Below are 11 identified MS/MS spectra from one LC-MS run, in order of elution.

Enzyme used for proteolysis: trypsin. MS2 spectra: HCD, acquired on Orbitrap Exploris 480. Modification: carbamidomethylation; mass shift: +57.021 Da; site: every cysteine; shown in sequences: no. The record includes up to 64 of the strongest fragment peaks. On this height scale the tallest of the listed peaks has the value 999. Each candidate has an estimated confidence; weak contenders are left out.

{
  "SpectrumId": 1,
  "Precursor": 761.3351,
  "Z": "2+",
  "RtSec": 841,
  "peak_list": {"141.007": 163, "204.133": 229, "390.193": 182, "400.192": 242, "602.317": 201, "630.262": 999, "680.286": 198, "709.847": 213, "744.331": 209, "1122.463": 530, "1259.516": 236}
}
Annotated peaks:
| m/z | ion |
|---|---|
| 204.133 | y2 |
| 390.193 | y4 |
| 1122.463 | y10 |
| 1259.516 | y11 |
| 630.262 | y11++ |
| 400.192 | b3 |
Putative peptide: YVHCDVTQEADGK
Match probability: 90%
Other contenders: none close
Formula: C63H96N18O24S
Calculated monoisotopic mass: 1520.6566 Da
Error: -0.6 ppm
Residues the ladder does not order: Y1-V2, C4-E9, A10-D11, G12-K13

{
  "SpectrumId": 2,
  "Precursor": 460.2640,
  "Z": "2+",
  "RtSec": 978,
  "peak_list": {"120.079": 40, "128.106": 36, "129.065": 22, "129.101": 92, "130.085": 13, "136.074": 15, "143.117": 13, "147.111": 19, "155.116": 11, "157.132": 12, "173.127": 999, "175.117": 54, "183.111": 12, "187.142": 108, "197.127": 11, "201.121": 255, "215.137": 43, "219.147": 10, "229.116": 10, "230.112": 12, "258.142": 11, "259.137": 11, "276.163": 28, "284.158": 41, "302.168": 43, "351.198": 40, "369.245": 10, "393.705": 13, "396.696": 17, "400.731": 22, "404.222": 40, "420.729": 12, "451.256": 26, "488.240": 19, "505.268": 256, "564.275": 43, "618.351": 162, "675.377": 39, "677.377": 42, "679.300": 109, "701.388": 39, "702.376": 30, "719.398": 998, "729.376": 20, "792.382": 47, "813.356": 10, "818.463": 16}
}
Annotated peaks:
| m/z | ion |
|---|---|
| 175.117 | y1 |
| 276.163 | y2 |
| 404.222 | y3 |
| 505.268 | y4 |
| 618.351 | y5 |
| 719.398 | y6 |
| 818.463 | y7 |
| 201.121 | b2 |
| 302.168 | b3 |
| 259.137 | y2-NH3 |
| 488.240 | y4-NH3 |
| 701.388 | y6-H2O |
| 702.376 | y6-NH3 |
| 351.198 | y6-H2O++ |
| 400.731 | y7-H2O++ |
| 183.111 | b2-H2O |
| 284.158 | b3-H2O |
| 173.127 | a2 |
| 451.256 | p-H2O++ |
| 187.142 | int(TL-CO) |
| 197.127 | int(TL-H2O) |
| 215.137 | int(TL) |
| 230.112 | int(TQ) |
Putative peptide: TVTLTQTR
Match probability: 99%
Other contenders: none close
Formula: C38H70N12O14
Calculated monoisotopic mass: 918.5134 Da
Error: +0.0 ppm
Residues the ladder does not order: none

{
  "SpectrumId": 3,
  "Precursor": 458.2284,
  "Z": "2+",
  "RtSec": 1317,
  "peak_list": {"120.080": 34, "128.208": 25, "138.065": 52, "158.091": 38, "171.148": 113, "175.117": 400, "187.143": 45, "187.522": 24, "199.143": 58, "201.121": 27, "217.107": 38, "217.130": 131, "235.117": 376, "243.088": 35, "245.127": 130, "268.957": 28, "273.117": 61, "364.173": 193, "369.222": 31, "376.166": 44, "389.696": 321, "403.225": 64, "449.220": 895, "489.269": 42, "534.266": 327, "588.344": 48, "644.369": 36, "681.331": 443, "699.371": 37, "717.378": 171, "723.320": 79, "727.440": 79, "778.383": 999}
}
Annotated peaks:
| m/z | ion |
|---|---|
| 175.117 | y1 |
| 403.225 | y3 |
| 534.266 | y4 |
| 681.331 | y5 |
| 778.383 | y6 |
| 389.696 | y6++ |
| 235.117 | b2 |
| 158.091 | y1-NH3 |
| 273.117 | y2-NH3 |
| 217.107 | b2-H2O |
| 364.173 | b3-H2O |
| 723.320 | b6-H2O |
| 449.220 | p-H2O++ |
| 217.130 | int(PF-CO) |
| 245.127 | int(PF) |
| 376.166 | int(PFM) |
| 120.080 | imm. F |
Putative peptide: HPFMIDR
Match probability: 99%
Other contenders: none close
Formula: C41H62N12O10S
Calculated monoisotopic mass: 914.4433 Da
Error: -1.1 ppm
Residues the ladder does not order: I5-D6

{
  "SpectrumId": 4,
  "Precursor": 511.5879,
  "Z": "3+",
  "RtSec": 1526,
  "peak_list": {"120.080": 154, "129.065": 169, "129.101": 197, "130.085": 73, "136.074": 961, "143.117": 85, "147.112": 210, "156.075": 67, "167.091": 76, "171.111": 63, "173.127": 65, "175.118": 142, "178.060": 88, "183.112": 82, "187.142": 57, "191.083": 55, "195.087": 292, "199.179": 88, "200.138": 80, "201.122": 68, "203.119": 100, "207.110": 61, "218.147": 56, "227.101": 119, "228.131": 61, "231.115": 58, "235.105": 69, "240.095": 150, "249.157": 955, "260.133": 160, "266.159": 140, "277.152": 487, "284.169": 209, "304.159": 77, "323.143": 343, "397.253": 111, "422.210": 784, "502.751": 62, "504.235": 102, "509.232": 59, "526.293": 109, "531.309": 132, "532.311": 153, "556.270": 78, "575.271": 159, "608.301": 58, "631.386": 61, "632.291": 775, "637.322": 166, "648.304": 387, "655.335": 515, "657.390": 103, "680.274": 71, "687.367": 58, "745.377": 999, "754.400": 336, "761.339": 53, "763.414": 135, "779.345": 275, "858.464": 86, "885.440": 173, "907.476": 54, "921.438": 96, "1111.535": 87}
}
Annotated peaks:
| m/z | ion |
|---|---|
| 147.112 | y1 |
| 284.169 | y2 |
| 397.253 | y3 |
| 526.293 | y4 |
| 655.335 | y5 |
| 754.400 | y6 |
| 885.440 | y7 |
| 1111.535 | y9 |
| 556.270 | y9++ |
| 195.087 | b2 |
| 323.143 | b3 |
| 422.210 | b4 |
| 260.133 | b5++ |
| 648.304 | b6 |
| 779.345 | b7 |
| 504.235 | b9++ |
| 129.101 | y1-H2O |
| 130.085 | y1-NH3 |
| 266.159 | y2-H2O |
| 637.322 | y5-H2O |
| 761.339 | b7-H2O |
| 167.091 | a2 |
| 509.232 | int(EELH) |
Putative peptide: GHQVPEMVEELHK
Match probability: 99%
Other contenders: none close
Formula: C66H105N19O21S
Calculated monoisotopic mass: 1531.7453 Da
Error: -2.2 ppm
Residues the ladder does not order: G1-H2

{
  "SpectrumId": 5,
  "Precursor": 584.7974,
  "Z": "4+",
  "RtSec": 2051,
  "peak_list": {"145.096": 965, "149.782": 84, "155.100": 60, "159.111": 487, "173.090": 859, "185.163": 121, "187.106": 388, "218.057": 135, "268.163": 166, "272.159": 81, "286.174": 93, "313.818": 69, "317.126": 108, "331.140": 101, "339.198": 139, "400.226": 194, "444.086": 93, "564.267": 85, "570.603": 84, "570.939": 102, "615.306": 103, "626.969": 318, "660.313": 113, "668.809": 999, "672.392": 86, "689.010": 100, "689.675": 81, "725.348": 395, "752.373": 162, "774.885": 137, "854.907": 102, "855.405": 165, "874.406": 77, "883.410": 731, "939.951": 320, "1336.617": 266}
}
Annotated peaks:
| m/z | ion |
|---|---|
| 400.226 | y4 |
| 752.373 | y7 |
| 1336.617 | y12 |
| 668.809 | y12++ |
| 725.348 | y13++ |
| 774.885 | y14++ |
| 854.907 | y15++ |
| 883.410 | y16++ |
| 939.951 | y17++ |
| 626.969 | y17+++ |
| 173.090 | b2 |
| 272.159 | b3 |
| 874.406 | y16-H2O++ |
| 145.096 | a2 |
| 159.111 | int(VS-CO) |
| 187.106 | int(VS) |
| 218.057 | int(GC) |
| 268.163 | int(VSV-H2O) |
| 286.174 | int(VSV) |
| 317.126 | int(GCV) |
| 331.140 | int(LGC) |
| 855.405 | y15++ iso1 |
Putative peptide: TAVSVLGCVLPEKDDHNTPGAR
Match probability: 90%
Other contenders: none close
Formula: C98H162N30O34S
Calculated monoisotopic mass: 2335.1590 Da
Error: +0.6 ppm
Residues the ladder does not order: T1-A2, S4-V5, P11-D15, H16-T18, P19-R22

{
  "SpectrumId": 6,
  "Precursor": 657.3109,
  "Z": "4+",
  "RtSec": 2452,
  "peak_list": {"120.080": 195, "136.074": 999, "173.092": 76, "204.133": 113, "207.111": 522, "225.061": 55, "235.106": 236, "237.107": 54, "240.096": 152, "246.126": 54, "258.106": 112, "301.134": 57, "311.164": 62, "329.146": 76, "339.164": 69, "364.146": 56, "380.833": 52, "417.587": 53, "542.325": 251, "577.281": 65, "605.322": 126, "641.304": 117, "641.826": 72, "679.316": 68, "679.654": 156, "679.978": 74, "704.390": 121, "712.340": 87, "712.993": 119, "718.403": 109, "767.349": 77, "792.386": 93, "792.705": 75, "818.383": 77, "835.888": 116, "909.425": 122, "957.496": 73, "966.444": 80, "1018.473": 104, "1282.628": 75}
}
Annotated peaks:
| m/z | ion |
|---|---|
| 204.133 | y2 |
| 542.325 | y5 |
| 835.888 | y14++ |
| 909.425 | y15++ |
| 1018.473 | y17++ |
| 679.316 | y17+++ |
| 712.340 | y18+++ |
| 235.106 | b2 |
| 364.146 | b3 |
| 207.111 | a2 |
| 240.096 | int(EQ-H2O) |
| 258.106 | int(EQ) |
| 120.080 | imm. F |
| 136.074 | imm. Y |
| 679.654 | y17+++ iso1 |
Putative peptide: YAEQVAFFHGCFVNYNHPQLGK
Match probability: 90%
Other contenders: none close
Formula: C122H168N32O32S
Calculated monoisotopic mass: 2625.2223 Da
Error: -3.0 ppm
Residues the ladder does not order: Y1-A2, A6-F7, H9-H17, P18-L20, G21-K22

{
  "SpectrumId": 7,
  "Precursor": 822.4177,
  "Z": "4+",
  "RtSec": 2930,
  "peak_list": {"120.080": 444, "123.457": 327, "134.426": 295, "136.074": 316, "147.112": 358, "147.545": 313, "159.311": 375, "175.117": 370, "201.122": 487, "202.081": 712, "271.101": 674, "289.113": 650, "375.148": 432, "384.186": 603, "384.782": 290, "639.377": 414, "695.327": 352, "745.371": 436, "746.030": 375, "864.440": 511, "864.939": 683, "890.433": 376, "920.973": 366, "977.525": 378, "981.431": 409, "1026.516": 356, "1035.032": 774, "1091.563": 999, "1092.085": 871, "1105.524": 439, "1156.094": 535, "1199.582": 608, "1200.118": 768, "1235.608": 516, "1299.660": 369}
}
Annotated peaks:
| m/z | ion |
|---|---|
| 147.112 | y1 |
| 639.377 | y5 |
| 864.440 | y14++ |
| 920.973 | y15++ |
| 977.525 | y16++ |
| 1035.032 | y17++ |
| 1091.563 | y18++ |
| 1156.094 | y19++ |
| 1299.660 | y22++ |
| 202.081 | b2 |
| 289.113 | b3 |
| 1026.516 | y17-NH3++ |
| 271.101 | b3-H2O |
| 384.186 | b4-H2O |
| 201.122 | int(SL) |
| 375.148 | int(SSEA) |
| 120.080 | imm. F |
| 864.939 | y14++ iso1 |
Putative peptide: SNSLLSSEASELDLLNERPFTQTDHEILK
Match probability: 90%
Other contenders: none close
Formula: C141H228N38O52
Calculated monoisotopic mass: 3285.6365 Da
Error: +1.6 ppm
Residues the ladder does not order: S1-N2, L4-S7, E8-S10, N16-D24, H25-L28

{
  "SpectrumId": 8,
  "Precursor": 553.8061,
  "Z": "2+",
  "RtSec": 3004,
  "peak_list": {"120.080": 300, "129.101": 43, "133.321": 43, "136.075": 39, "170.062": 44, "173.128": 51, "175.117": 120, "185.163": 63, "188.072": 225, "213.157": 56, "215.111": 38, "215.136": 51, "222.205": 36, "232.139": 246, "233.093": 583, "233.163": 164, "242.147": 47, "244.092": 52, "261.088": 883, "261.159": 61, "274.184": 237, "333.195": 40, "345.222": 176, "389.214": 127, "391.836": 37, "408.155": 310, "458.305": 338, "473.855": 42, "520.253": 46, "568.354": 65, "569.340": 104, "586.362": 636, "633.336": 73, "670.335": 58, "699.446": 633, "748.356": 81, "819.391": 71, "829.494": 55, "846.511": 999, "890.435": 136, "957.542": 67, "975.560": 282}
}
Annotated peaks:
| m/z | ion |
|---|---|
| 175.117 | y1 |
| 232.139 | y2 |
| 345.222 | y3 |
| 458.305 | y4 |
| 586.362 | y5 |
| 699.446 | y6 |
| 846.511 | y7 |
| 975.560 | y8 |
| 261.088 | b2 |
| 408.155 | b3 |
| 215.111 | y2-NH3 |
| 569.340 | y5-NH3 |
| 829.494 | y7-NH3 |
| 957.542 | y8-H2O |
| 233.093 | a2 |
| 233.163 | int(FL-CO) |
| 242.147 | int(LQ) |
| 261.159 | int(FL) |
| 389.214 | int(FLQ) |
| 120.080 | imm. F |
Putative peptide: MEFLQLIGR
Match probability: 99%
Other contenders: none close
Formula: C50H83N13O13S
Calculated monoisotopic mass: 1105.5954 Da
Error: +2.0 ppm
Residues the ladder does not order: none

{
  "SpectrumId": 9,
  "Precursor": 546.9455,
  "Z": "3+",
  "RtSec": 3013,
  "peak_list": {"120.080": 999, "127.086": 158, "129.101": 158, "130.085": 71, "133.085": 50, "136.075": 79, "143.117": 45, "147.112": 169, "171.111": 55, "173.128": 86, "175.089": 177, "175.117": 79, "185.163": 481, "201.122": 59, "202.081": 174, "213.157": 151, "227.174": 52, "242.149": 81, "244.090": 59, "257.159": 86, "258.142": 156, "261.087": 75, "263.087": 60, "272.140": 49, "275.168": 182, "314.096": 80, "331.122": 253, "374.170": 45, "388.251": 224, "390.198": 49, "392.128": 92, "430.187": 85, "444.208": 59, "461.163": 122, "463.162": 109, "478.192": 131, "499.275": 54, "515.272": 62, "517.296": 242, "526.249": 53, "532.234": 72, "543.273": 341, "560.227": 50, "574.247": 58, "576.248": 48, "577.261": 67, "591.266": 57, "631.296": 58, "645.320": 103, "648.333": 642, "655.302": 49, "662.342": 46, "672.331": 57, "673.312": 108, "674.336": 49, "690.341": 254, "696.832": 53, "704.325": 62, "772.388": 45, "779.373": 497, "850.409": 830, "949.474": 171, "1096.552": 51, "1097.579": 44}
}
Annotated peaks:
| m/z | ion |
|---|---|
| 147.112 | y1 |
| 275.168 | y2 |
| 388.251 | y3 |
| 517.296 | y4 |
| 648.333 | y5 |
| 779.373 | y6 |
| 850.409 | y7 |
| 949.474 | y8 |
| 1096.552 | y9 |
| 213.157 | b2 |
| 543.273 | b5 |
| 690.341 | b6 |
| 129.101 | y1-H2O |
| 130.085 | y1-NH3 |
| 257.159 | y2-H2O |
| 258.142 | y2-NH3 |
| 526.249 | b5-NH3 |
| 672.331 | b6-H2O |
| 673.312 | b6-NH3 |
| 772.388 | b7-NH3 |
| 185.163 | a2 |
| 662.342 | a6 |
| 143.117 | int(VA-CO) |
| 171.111 | int(VA) |
| 202.081 | int(SN) |
| 242.149 | int(LQ) |
| 244.090 | int(NE) |
| 261.087 | int(ME) |
| 263.087 | int(MM) |
| 331.122 | int(SNE) |
| 374.170 | int(MEL) |
| 392.128 | int(MME) |
| 430.187 | int(VSNE) |
| 463.162 | int(AMME) |
| 478.192 | int(SNEF) |
| 120.080 | imm. F |
Putative peptide: LVSNEFVAMMELQK
Match probability: 99%
Other contenders: none close
Formula: C72H119N17O22S2
Calculated monoisotopic mass: 1637.8157 Da
Error: -0.6 ppm
Residues the ladder does not order: L1-V2, S3-E5

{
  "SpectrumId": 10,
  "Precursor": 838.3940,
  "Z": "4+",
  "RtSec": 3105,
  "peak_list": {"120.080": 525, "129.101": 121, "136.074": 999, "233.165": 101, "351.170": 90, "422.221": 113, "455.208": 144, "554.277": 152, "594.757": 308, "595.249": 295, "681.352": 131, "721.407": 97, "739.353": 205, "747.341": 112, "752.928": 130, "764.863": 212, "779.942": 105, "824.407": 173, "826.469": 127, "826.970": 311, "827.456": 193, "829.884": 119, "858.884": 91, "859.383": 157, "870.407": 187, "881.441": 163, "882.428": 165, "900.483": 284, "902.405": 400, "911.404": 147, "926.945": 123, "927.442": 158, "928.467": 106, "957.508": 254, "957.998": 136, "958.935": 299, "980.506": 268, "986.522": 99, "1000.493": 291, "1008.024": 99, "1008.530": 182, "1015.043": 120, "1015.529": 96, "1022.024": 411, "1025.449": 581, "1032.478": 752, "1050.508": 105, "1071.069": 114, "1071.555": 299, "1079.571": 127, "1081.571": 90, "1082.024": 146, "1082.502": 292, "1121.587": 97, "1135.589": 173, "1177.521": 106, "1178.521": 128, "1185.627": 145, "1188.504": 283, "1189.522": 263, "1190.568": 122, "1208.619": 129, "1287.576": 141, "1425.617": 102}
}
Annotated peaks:
| m/z | ion |
|---|---|
| 351.170 | y3 |
| 1177.521 | y10 |
| 858.884 | y15++ |
| 902.405 | y16++ |
| 958.935 | y17++ |
| 1032.478 | y18++ |
| 1082.024 | y19++ |
| 455.208 | b4 |
| 554.277 | b5 |
| 739.353 | b8 |
| 911.404 | b10 |
| 1025.449 | b11 |
| 1188.504 | b12 |
| 1287.576 | b13 |
| 129.101 | y1-H2O |
| 870.407 | y16-CH4SO++ |
| 926.945 | y17-CH4SO++ |
| 120.080 | imm. F |
| 136.074 | imm. Y |
| 859.383 | y15++ iso1 |
| 927.442 | y17-CH4SO++ iso1 |
| 1178.521 | y10 iso1 |
Putative peptide: VPEEVGGAGDNYVFLSSMIHAHADDLFQGM[Oxidation]K
Match probability: 85%
Other contenders: none close
Formula: C147H220N38O48S2
Calculated monoisotopic mass: 3349.5384 Da
Error: +2.5 ppm
Residues the ladder does not order: V1-E4, G6-A8, G9-D10, S17-A21, H22-Q28, G29-K31

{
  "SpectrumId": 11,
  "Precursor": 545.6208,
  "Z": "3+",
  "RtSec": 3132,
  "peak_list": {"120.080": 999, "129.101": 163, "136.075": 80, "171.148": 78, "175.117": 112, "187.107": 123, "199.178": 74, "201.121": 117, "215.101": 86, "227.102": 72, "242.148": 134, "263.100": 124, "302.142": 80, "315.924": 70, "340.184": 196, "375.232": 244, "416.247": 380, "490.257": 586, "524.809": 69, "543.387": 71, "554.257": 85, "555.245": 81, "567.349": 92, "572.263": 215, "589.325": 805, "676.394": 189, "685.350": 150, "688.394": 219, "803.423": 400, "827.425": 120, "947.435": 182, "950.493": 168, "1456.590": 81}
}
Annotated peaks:
| m/z | ion |
|---|---|
| 175.117 | y1 |
| 375.232 | y3 |
| 490.257 | y4 |
| 589.325 | y5 |
| 688.394 | y6 |
| 803.423 | y7 |
| 950.493 | y8 |
| 242.148 | b2 |
| 572.263 | b5 |
| 685.350 | b6 |
| 947.435 | b8 |
| 554.257 | b5-H2O |
| 555.245 | b5-NH3 |
| 187.107 | int(DV-CO) |
| 201.121 | int(SL) |
| 215.101 | int(DV) |
| 263.100 | int(FD) |
| 120.080 | imm. F |
Putative peptide: LQENSLFDVVDSIR
Match probability: 90%
Other contenders: none close
Formula: C71H115N19O25
Calculated monoisotopic mass: 1633.8312 Da
Error: +5.8 ppm
Residues the ladder does not order: L1-Q2, E3-S5, S12-I13